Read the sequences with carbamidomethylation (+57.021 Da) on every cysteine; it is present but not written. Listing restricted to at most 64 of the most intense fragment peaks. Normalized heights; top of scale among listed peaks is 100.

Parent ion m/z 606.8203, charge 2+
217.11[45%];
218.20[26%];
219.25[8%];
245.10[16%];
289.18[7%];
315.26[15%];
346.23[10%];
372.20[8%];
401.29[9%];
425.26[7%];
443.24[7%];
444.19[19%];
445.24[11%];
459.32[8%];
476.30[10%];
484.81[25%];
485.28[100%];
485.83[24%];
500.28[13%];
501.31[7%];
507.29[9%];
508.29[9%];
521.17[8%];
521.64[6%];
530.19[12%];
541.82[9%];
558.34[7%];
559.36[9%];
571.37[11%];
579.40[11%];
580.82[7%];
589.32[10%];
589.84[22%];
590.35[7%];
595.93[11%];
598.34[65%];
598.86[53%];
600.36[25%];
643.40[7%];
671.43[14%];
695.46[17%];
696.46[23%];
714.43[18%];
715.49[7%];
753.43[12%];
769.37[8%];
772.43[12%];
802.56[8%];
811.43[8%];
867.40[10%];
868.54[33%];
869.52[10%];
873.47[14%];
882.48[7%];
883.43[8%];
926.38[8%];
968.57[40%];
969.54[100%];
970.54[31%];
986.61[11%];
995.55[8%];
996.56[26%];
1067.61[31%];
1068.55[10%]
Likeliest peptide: MITGDHLNIAK (confidence 99%)
Elemental formula: C52H89N15O16S
Calculated mass: 1211.6332 Da
Mass error: -5.9 ppm
Intensity explained: 18%
Precursor neutral mass: 1211.626 Da
Labelled peaks: 558.34 -> y5, 695.46 -> y6, 867.40 -> y8, 968.57 -> y9, 484.81 -> y9^2+, 245.10 -> b2, 346.23 -> b3, 882.48 -> b8, 995.55 -> b9, 425.26 -> y8-H2O^2+, 500.28 -> b5-H2O, 217.11 -> a2

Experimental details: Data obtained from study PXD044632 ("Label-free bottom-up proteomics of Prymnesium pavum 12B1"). Source species: Prymnesium parvum. Conditions of this sample: strain: 12B1; material: lyophilized cell pellet; extract: tryptic peptides (urea/SDS lysate). Proteins were digested with trypsin. Recorded with CID fragmentation (instrument: Orbitrap Fusion). Fragment tolerance: 0.5 m/z.